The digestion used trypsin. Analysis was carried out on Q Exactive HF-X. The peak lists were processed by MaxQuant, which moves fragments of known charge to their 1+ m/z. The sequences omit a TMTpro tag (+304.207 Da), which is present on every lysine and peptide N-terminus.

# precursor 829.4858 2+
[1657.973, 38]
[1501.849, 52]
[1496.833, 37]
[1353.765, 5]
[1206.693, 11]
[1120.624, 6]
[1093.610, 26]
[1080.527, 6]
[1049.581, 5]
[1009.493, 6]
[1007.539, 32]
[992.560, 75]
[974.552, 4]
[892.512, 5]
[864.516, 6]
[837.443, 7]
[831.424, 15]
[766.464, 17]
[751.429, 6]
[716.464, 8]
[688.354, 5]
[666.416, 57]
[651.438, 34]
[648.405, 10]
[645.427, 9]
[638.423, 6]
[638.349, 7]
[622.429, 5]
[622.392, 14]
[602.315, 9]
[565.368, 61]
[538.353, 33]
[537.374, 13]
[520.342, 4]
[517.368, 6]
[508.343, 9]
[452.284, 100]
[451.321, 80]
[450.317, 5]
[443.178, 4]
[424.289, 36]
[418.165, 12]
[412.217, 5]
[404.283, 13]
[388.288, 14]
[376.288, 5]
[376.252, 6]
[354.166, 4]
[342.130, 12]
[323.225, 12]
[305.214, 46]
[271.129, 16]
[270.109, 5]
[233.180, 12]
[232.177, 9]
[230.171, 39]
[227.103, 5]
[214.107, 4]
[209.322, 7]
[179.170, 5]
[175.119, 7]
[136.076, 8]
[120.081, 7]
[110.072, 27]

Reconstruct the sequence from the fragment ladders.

A neutral mass of 1656.957 Da follows from the precursor at m/z 829.4858 with charge 2+.

y series | from C-terminus | start H2O + H+ (19.018):
y1 451.321: +432.303 = K(+304.21)
y2 538.353: +87.032 = S
y3 651.438: +113.085 = L/I
y4 766.464: +115.026 = D
y6 992.560: +226.096 = a gap, perhaps E + P
y7 1093.610: +101.050 = T
y8 1206.693: +113.083 = L/I
The whole peptide (MH+) lies 451.27 above the last y ion, matching F with the terminal +304.21

b ladder as read from the N-terminus, with a proton (1.007) as the base:
b1 452.284: +451.277 = F with the terminal +304.21
b2 565.368: +113.084 = L/I
b3 666.416: +101.048 = T
b5 892.512: +226.096 = a gap, perhaps E + P
b6 1007.539: +115.027 = D
b7 1120.624: +113.085 = L/I
Step from the last b ion to MH+ less water: 519.33 = a gap, perhaps K(+304.21) + S

These singly charged ions give only part of the sequence: FLT[gap 226.096]DLSK. L = Leu or Ile.

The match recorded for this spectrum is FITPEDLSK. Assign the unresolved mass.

PE accounts for the 226.096 gap (calc. 226.095).
Calculated mass 1656.958 Da; observed 1656.957 Da.

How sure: 99%
Ion assignments: 451.321 [y1], 538.353 [y2], 651.438 [y3], 766.464 [y4], 992.560 [y6], 1093.610 [y7], 1206.693 [y8], 452.284 [b1], 565.368 [b2], 666.416 [b3], 892.512 [b5], 1007.539 [b6], 1120.624 [b7], 520.342 [y2-H2O], 974.552 [y6-H2O], 648.405 [b3-H2O], 424.289 [a1], 537.374 [a2], 638.423 [a3], 864.516 [a5], 1657.973 [precursor], 227.103 [int. PE], 342.130 [int. PED], 443.178 [int. TPED], 120.081 [imm F], 305.214 [cleaved tag]